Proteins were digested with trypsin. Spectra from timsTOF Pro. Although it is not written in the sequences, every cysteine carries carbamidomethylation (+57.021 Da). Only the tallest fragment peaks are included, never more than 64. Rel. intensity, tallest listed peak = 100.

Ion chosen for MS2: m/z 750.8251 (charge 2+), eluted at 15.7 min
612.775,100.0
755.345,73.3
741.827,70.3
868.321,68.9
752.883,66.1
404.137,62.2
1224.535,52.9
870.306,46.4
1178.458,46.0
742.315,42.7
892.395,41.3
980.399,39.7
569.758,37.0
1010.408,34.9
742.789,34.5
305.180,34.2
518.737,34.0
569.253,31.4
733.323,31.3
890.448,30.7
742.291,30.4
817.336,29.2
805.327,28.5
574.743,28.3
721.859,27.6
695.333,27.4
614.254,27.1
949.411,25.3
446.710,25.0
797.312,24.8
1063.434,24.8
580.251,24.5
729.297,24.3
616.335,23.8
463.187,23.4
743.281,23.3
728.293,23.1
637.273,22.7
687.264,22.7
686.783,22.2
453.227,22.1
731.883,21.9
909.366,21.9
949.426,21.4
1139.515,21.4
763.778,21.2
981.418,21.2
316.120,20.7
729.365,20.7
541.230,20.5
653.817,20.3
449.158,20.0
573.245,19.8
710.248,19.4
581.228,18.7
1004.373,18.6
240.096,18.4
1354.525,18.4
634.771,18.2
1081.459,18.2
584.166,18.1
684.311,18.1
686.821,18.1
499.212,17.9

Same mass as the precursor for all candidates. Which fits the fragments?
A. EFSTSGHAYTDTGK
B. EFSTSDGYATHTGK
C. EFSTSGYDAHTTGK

Answer: A, EFSTSGHAYTDTGK.

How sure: confident
Peak identities: 305.180: y3, 446.710: y8²⁺, 518.737: y10²⁺, 541.230: b10²⁺, 569.253: y11²⁺, 569.758: y11²⁺ M+1, 612.775: y12²⁺, 684.311: y6, 728.293: b7-H2O, 741.827: p-H2O²⁺, 742.315: p-NH3²⁺, 755.345: y7, 817.336: b8, 892.395: y8, 949.426: y9, 980.399: b9, 1063.434: b10-H2O, 1081.459: b10, 1178.458: b11-H2O, 1224.535: y12, 1354.525: b13